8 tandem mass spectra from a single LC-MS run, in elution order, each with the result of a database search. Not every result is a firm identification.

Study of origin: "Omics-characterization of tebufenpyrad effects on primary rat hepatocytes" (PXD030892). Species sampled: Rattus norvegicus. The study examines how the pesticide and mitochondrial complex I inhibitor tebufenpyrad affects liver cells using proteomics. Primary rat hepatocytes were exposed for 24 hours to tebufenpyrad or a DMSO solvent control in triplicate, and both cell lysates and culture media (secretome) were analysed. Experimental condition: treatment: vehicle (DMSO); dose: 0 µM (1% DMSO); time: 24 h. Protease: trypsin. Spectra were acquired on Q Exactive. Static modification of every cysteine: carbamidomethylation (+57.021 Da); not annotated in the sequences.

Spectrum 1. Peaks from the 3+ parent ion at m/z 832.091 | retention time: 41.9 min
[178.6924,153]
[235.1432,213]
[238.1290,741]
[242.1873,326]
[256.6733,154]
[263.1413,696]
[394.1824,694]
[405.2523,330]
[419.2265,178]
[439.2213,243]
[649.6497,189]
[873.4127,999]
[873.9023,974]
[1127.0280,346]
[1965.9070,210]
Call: LKYVMLPVADQEKCELHYEK as its M+1 isotope, probability 60%; or another sequence or form, probability 40%
Peak assignments: 439.2213 [y3]; 873.4127 [y14²⁺]; 242.1873 [b2]; 405.2523 [b3]; 394.1824 [int YVM]

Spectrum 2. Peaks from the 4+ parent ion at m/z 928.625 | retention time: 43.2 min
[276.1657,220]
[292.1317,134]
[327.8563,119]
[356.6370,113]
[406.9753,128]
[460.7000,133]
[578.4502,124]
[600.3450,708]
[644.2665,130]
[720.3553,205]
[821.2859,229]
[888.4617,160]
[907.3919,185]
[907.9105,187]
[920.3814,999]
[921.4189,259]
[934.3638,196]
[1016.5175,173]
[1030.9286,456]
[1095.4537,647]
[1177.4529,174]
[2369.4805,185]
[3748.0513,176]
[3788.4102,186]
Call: KCQCDELCTYYQ(+0.98)SCCVDYMEQCKPQVTR as its M+1 isotope, probability 85%; or another sequence or form, probability 15%
Mods: deamidation on Q12; Backbone bonds with an ion: 10 of 27; Protein: Aa1018 (Vtn, Q7TQ11); Protein's organism: Rattus norvegicus
Peak assignments: 276.1657 [y2]; 600.3450 [y5]; 888.4617 [y7]; 1016.5175 [y8]; 720.3553 [y11²⁺]; 907.3919 [y14²⁺]; 1030.9286 [y16²⁺]; 1095.4537 [y17²⁺]; 821.2859 [b6]; 934.3638 [b7]; 1177.4529 [b9-H2O]

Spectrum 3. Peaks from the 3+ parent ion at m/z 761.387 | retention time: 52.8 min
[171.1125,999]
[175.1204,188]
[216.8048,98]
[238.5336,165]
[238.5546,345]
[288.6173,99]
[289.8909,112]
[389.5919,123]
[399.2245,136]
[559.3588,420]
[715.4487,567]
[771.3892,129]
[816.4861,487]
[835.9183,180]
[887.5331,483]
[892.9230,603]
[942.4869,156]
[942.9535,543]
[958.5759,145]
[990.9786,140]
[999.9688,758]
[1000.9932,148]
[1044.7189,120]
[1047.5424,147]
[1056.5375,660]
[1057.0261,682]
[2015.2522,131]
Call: AVLDVDETGTEATAATGVATVIR plus a sodium ion in place of a proton (+21.982 Da), site not determined, probability 40%; or another sequence or form, probability 60%
Peak assignments: 175.1204 [y1]; 559.3588 [y5]; 715.4487 [y7]; 816.4861 [y8]; 887.5331 [y9]; 958.5759 [y10]; 892.9230 [y18²⁺]; 942.4869 [y19²⁺]; 999.9688 [y20²⁺]; 1056.5375 [y21²⁺]; 171.1125 [b2]; 399.2245 [b4]; 990.9786 [y20-H2O²⁺]

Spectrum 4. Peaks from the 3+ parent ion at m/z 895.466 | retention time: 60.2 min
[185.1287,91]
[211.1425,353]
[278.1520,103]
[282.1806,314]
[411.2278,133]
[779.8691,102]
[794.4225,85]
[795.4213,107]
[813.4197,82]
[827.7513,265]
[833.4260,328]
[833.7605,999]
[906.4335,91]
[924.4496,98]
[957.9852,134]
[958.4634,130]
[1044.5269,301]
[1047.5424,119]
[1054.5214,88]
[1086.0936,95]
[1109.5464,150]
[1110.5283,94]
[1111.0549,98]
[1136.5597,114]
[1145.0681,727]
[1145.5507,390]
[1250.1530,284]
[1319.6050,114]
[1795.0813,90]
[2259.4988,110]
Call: LAPLAEGVQEKLNHQMEGLAFQMK as its M+2 isotope, probability 85%; or another sequence or form, probability 15%
Mods: none; Backbone bonds with an ion: 7 of 23; Protein: Apolipoprotein A-IV (Apoa4, P02651); Protein's organism: Rattus norvegicus
Peak assignments: 278.1520 [y2]; 794.4225 [y7]; 1054.5214 [y9]; 1319.6050 [y11]; 1044.5269 [y18²⁺]; 833.4260 [y22³⁺]; 185.1287 [b2]; 282.1806 [b3]; 906.4335 [y8-NH3]; 795.4213 [y7 iso1]; 833.7605 [y22³⁺ iso1]

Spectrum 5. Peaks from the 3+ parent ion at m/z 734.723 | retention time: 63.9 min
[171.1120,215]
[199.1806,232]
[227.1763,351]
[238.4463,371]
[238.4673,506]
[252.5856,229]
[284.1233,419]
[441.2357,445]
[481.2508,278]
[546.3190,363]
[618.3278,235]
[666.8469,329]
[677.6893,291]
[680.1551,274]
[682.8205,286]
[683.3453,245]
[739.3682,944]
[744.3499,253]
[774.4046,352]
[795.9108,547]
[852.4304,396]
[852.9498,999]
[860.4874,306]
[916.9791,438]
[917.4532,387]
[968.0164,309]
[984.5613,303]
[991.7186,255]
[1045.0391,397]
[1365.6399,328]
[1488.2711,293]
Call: IGPTELLIEMEDWKGDKVK as its M+1 isotope, probability 90%
Mods: none; Backbone bonds with an ion: 7 of 18; Protein: Fibrinogen beta chain (Fgb, P14480); Protein's organism: Rattus norvegicus
Peak assignments: 546.3190 [y5]; 860.4874 [y7]; 682.8205 [y11²⁺]; 739.3682 [y12²⁺]; 795.9108 [y13²⁺]; 916.9791 [y15²⁺]; 171.1120 [b2]; 441.2357 [int PTEL]

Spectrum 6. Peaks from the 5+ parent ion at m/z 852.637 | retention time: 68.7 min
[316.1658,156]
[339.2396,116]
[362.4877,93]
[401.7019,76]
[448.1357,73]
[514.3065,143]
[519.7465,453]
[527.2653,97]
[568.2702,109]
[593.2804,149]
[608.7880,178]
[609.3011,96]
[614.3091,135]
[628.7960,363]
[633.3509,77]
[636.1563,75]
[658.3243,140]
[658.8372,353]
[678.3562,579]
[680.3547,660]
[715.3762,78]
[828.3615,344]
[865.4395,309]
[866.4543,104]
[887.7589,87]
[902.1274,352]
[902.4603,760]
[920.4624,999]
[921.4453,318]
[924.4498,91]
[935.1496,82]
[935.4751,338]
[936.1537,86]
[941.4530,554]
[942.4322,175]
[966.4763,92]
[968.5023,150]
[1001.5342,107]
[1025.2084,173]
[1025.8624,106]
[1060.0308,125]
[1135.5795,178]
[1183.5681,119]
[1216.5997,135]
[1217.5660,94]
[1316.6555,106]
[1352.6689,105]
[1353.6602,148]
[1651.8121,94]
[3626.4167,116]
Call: TCPKPDELPFAVVVPLKTFYDPGEQIVYSCKPGYVSR as its M+2 isotope, probability 90%
Mods: only the fixed ones; Backbone bonds with an ion: 14 of 36; Protein: Beta-2-glycoprotein 1 (Apoh, A6HK92); Protein's organism: Rattus norvegicus
Peak assignments: 678.3562 [y6]; 966.4763 [y8]; 527.2653 [y9²⁺]; 1216.5997 [y10]; 608.7880 [y10²⁺]; 658.3243 [y11²⁺]; 920.4624 [y16²⁺]; 1183.5681 [y20²⁺]; 1352.6689 [y23²⁺]; 902.1274 [y23³⁺]; 935.1496 [y24³⁺]; 828.3615 [b7]; 941.4530 [b8]; 519.7465 [b9²⁺]; 593.2804 [b10²⁺]; 628.7960 [b11²⁺]; 316.1658 [int PFA]; 339.2396 [int PLK]; 514.3065 [int PFAVV]; 902.4603 [y23³⁺ iso1]

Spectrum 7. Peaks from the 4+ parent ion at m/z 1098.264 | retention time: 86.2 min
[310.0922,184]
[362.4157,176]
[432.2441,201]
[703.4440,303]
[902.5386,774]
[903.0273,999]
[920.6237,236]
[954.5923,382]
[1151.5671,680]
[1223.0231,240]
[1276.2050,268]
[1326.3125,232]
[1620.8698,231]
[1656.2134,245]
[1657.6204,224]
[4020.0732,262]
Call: FEECCYETTPMGIFMCSYFMPTAEPLQLPAIKLPTSK as its M+2 isotope, probability 60%; or another sequence or form, probability 40%
Peak assignments: 432.2441 [y4]; 954.5923 [y9]; 703.4440 [y13²⁺]; 902.5386 [y17²⁺]

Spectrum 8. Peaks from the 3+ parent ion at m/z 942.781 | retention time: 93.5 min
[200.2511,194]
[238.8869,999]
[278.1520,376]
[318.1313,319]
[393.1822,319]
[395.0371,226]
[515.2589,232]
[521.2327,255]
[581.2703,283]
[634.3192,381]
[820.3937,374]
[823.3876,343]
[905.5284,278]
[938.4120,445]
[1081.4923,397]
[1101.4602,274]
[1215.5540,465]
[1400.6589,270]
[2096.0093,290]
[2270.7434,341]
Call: SGDHLALEDYLTTDLVEMWLQDMK as its M+3 isotope, probability 90%
Mods: none; Backbone bonds with an ion: 9 of 23; Protein: Protein Z-dependent protease inhibitor (Serpina10, Q62975); Protein's organism: Rattus norvegicus
Peak assignments: 278.1520 [y2]; 393.1822 [y3]; 521.2327 [y4]; 634.3192 [y5]; 820.3937 [y6]; 581.2703 [b6]; 823.3876 [b8]; 938.4120 [b9]; 1101.4602 [b10]